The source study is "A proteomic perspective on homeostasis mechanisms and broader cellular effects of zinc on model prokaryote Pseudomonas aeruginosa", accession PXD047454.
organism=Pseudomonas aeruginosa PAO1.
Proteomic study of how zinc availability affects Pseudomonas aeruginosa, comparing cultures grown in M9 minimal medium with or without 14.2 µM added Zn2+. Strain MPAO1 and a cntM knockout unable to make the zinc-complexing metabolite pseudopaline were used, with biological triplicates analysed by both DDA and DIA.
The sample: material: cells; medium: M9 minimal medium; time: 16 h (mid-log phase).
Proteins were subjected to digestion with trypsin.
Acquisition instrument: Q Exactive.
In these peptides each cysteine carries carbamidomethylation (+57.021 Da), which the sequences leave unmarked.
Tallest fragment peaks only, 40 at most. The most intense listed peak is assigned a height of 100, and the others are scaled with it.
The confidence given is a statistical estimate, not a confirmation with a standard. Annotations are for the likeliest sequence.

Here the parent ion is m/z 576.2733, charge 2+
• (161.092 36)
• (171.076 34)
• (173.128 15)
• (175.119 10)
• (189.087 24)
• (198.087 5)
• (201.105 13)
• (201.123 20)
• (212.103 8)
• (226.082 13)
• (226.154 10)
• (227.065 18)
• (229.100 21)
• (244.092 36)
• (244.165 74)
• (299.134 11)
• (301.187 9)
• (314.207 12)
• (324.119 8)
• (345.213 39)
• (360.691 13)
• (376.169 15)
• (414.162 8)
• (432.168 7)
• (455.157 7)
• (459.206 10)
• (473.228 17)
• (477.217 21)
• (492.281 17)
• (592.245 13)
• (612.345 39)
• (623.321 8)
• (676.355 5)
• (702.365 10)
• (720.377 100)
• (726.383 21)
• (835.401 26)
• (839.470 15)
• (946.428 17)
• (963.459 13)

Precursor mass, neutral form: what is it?
Result 1150.532 Da; calc: (m/z − 1.00728) × 2.

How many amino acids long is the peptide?
The peptide has 10 residues.

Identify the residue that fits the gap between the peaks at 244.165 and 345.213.
The spacing of 101.048 matches threonine (T), whose residue mass is 101.048.

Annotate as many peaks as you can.
y2 +PK = 244.165 | y3 +T = 345.213 | y4 +F = 492.281 | y5 +M = 623.321 | y6 +P = 720.377 | y6^2+ = 360.691 | y7 +D = 835.401 | y8 +Q = 963.459 | b2 +ST = 189.087 | b4 +QD = 432.168 | y2-H2O = 226.154 | y6-H2O = 702.365 | y8-NH3 = 946.428 | y8-H2O^2+ = 473.228 | b2-H2O = 171.076 | b3-H2O = 299.134 | b4-H2O = 414.162 | a2 = 161.092 | int PM-CO = 201.105 | int PM = 229.100 | int QD = 244.092 | int PMF = 376.169 | int PMFT = 477.217

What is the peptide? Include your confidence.
STQDPMFTPK
Assignment confidence: confident, 99%

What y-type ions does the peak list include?
y2, y3, y4, y5, y6, y7 and y8.

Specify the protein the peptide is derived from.
Type IV major pilin protein PilA (pilA, P04739), residues 136 to 145.

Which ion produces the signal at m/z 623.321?
Peak m/z 623.321 -> y5: the last 5 residues (MFTPK), charge 1+.